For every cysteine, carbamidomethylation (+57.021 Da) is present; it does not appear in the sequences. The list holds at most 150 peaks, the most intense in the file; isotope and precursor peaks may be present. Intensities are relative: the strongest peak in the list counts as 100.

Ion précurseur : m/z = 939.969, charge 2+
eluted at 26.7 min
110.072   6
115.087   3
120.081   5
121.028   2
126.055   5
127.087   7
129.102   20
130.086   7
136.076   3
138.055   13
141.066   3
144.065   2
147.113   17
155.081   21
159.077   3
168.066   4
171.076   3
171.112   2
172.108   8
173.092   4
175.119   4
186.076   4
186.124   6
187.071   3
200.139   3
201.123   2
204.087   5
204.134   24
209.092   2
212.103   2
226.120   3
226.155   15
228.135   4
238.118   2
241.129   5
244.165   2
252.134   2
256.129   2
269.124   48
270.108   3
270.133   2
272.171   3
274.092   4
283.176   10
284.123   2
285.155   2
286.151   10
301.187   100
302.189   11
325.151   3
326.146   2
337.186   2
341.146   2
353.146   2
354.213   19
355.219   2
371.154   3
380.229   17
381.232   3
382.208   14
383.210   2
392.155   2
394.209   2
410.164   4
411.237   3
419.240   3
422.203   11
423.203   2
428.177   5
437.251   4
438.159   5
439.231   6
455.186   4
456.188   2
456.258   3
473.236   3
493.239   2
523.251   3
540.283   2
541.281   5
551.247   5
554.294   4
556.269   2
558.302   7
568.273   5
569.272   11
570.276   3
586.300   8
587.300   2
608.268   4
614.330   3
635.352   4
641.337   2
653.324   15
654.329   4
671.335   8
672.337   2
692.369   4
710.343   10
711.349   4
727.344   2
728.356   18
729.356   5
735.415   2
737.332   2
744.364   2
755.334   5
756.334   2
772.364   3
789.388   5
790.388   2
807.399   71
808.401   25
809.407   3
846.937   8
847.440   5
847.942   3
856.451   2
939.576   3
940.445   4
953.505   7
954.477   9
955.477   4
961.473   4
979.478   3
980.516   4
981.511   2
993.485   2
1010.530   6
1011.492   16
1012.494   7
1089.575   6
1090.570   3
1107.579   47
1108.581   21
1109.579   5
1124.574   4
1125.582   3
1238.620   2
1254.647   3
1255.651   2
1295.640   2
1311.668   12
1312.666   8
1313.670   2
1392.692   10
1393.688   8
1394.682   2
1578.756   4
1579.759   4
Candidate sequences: {"GEPGNIGFPGPKGPTGDPGK": 0.99}
Modified residues: none; Cleavages seen: 16 of 19; Protein match: Collagen alpha-2(I) chain (COL1A2, P08123); Residues: 487-506; Observed mass: 1877.923 Da; Order not fixed by the main ion series: G1-E2, P14-T15, G16-D17
Assignments: immonium F (120.08) | y1-18 (129.10) | y1-17 (130.09) | y1 (147.11) | a2 (159.08) | y2-18 (186.12) | b2 (187.07) | y2 (204.13) | int(PGP) (252.13) | a3 (256.13) | int(PGN) (269.12) | int(GDP) (270.11) | y3-18 (283.18) | b3 (284.12) | int(GNI) (285.16) | y3 (301.19) | y3 M+1 (302.19) | b4 (341.15) | int(PTGD) (371.15) | int(PGPK) (380.23) | int(PGPK) M+1 (381.23) | int(PGNI) (382.21) | int(PGNI) M+1 (383.21) | int(PGPKG) (437.25) | b5-17 (438.16) | int(PGNIG) (439.23) | b5 (455.19) | b5 M+1 (456.19) | y5 (473.24) | b6-17 (551.25) | y12^2+ (554.29) | y6-18 (556.27) | b6 (568.27) | int(PGNIGF) (586.30) | int(PGNIGF) M+1 (587.30) | b7-17 (608.27) | y7 (671.34) | y7 M+1 (672.34) | y8-18 (710.34) | y8-18 M+1 (711.35) | y8 (728.36) | y8 M+1 (729.36) | a8 (744.36) | b8-17 (755.33) | b8-17 M+1 (756.33) | b8 (772.36) | y18^2+ (846.94) | y18^2+ M+1 (847.44) | y18^2+ M+2 (847.94) | y9 (856.45) | y10 (953.51) | y11 (1010.53) | y12-18 (1089.58) | y12-18 M+1 (1090.57) | y12 (1107.58) | y12 M+1 (1108.58) | y12 M+2 (1109.58) | y13 (1254.65) | y13 M+1 (1255.65) | y14 (1311.67) | y14 M+1 (1312.67) | y14 M+2 (1313.67) | b17 (1578.76) | b17 M+1 (1579.76)

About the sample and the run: Sample source (organism): Homo sapiens. The proteins underwent trypsin digestion. Fragment ions were generated by HCD.